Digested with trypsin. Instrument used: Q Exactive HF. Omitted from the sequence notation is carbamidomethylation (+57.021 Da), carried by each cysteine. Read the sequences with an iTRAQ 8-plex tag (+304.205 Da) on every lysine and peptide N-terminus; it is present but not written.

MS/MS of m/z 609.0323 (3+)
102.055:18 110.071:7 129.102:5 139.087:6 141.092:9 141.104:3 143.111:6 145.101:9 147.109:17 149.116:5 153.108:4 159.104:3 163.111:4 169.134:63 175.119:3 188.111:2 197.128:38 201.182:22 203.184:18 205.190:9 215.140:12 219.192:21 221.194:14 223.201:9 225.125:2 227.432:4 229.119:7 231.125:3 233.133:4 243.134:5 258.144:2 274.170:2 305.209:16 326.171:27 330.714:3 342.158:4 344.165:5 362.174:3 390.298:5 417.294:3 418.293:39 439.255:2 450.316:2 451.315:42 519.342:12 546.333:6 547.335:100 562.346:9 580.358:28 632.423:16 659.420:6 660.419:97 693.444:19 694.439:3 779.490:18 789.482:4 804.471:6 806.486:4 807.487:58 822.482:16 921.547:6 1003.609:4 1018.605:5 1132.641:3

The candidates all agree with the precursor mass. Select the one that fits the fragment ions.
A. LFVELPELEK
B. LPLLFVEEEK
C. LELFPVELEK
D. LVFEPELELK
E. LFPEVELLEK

LELFPVELEK, option C.

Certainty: near certain
Peaks accounted for: 102.055 imm. E, 169.134 PV-CO internal, 197.128 PV internal, 229.119 VE internal, 243.134 EL internal, 305.209 tag ion, 326.171 PVE internal, 390.298 a1, 418.293 b1, 439.255 PVEL internal, 451.315 y1, 519.342 a2, 547.335 b2, 562.346 y2-H2O, 580.358 y2, 632.423 a3, 660.419 b3, 693.444 y3, 779.490 a4, 789.482 b4-H2O, 804.471 y4-H2O, 807.487 b4, 822.482 y4, 921.547 y5, 1003.609 b6, 1018.605 y6, 1132.641 b7